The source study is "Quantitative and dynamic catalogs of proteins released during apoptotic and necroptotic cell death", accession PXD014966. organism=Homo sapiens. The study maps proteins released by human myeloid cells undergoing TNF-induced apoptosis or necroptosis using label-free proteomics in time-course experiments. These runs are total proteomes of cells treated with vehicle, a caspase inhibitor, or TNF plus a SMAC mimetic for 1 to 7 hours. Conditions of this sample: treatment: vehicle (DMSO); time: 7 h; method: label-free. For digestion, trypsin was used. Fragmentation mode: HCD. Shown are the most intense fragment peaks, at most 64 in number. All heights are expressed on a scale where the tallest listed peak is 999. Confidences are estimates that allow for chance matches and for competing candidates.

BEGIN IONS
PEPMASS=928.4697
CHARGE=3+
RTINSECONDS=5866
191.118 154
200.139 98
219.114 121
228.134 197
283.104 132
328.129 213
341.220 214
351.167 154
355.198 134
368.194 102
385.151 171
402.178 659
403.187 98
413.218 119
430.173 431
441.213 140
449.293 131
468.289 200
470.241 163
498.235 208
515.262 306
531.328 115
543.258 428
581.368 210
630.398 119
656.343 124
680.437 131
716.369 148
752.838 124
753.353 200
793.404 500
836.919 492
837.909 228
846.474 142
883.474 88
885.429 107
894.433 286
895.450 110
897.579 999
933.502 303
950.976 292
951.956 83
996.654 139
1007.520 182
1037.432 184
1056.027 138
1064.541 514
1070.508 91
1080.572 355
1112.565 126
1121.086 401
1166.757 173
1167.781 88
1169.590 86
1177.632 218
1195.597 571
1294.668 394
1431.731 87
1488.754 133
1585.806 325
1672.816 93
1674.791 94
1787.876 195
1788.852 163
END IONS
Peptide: D(-h2o)GAGFLINLIDSPGHVDFSSEVTAALR
Match confidence: fairly high
Not ruled out: none found
Mods: dehydration on D1 | Elemental formula: C124H191N33O40 | Theoretical neutral mass: 2782.3926 Da | Error: -1.9 ppm | Intensity explained: 65% | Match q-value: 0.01 | From protein: Elongation factor 2 (EEF2, P13639) | Protein positions: 94-120 | Protein's organism: Homo sapiens | Measured neutral mass: 2782.387 Da
Labelled peaks:
ion	m/z
y5	531.328
y6	630.398
y8	846.474
y9	933.502
y10	1080.572
y11	1195.597
y12	1294.668
y13	1431.731
y13++	716.369
y14	1488.754
y15	1585.806
y15++	793.404
y16	1672.816
y16++	836.919
y17	1787.876
y17++	894.433
y18++	950.976
y19++	1007.520
y20++	1064.541
y21++	1121.086
y22++	1177.632
b4	283.104
b5	430.173
b6	543.258
b7	656.343
b9	883.474
y17-H2O++	885.429
y20-NH3++	1056.027
y21-NH3++	1112.565
b8-NH3	753.353
a5	402.178
a6	515.262
int(IN-CO)	200.139
int(IN)	228.134
int(LIN)	341.220
int(SSEV)	403.187